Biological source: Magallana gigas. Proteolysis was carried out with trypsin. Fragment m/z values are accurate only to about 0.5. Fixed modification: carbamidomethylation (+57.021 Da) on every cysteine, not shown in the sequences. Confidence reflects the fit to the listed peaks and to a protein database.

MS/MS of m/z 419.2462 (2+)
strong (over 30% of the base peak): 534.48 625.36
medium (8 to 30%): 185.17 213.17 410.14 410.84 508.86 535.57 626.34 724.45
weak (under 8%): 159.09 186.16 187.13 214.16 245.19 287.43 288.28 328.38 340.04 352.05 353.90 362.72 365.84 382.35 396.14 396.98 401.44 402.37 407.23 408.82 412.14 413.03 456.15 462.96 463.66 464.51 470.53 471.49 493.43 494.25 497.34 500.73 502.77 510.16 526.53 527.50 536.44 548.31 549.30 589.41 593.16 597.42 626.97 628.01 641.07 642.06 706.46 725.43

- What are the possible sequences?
  IVDQHLL
Estimated confidence: 99%

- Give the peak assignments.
  y5: 625.36
prec-H2O^2: 410.14
y5+i: 626.34
b2: 213.17
a2: 185.17
y6: 724.45
y6+i: 725.43

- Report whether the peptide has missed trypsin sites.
  Zero.

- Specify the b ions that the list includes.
  b2.

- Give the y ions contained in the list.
  y5 and y6.